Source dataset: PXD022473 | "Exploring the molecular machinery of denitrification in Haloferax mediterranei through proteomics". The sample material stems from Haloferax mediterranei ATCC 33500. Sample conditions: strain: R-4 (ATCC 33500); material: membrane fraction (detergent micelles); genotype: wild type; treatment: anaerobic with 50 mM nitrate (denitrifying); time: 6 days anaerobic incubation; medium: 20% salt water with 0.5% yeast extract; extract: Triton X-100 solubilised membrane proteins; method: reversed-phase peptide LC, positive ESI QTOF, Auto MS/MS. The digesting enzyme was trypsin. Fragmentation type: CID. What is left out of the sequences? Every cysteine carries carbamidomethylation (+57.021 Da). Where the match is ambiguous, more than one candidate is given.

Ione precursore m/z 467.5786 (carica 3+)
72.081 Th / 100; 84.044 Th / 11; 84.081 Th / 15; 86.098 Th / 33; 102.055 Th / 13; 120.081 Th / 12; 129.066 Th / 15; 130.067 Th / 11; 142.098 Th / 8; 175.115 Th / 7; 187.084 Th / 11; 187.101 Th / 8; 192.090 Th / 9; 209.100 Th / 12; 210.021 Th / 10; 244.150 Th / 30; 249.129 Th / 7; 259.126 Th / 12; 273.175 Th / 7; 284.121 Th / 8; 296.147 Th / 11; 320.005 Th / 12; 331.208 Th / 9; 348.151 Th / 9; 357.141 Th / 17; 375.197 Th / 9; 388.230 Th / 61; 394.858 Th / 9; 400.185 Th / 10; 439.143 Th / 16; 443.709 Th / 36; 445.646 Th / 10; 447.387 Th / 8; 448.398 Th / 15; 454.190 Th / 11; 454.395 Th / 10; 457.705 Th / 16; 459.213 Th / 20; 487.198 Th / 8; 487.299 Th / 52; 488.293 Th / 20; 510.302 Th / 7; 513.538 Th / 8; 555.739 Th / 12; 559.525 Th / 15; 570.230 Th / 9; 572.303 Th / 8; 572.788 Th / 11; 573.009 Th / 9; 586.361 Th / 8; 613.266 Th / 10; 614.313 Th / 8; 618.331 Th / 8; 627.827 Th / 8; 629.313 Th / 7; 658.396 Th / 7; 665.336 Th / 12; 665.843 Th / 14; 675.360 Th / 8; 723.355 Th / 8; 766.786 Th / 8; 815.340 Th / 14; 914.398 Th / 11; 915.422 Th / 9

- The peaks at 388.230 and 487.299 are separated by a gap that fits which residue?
  Subtraction gives 99.069, which matches the residue mass of valine (V) (99.068).

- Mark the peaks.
  175.115  y1+ +R
331.208  y3+ +GV
388.230  y4+ +G
487.299  y5+ +V
244.150  y5++
586.361  y6+ +V
572.303  y10++
665.336  y12++ +GE
129.066  b2+ +AG
815.340  b7+
914.398  b8+ +V
457.705  b8++
627.827  y11-H2O++
72.081  imm V
84.044  imm E-H2O
102.055  imm E
665.843  y12++ iso1

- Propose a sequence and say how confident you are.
  AGEYHWAVVGGVR - very high

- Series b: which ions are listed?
  b2, b7 and b8.

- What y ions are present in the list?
  y1, y3, y4, y5, y6, y10 and y12.

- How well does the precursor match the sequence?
  Calculation gives m/z 467.5738, hence an error of +10.2 ppm.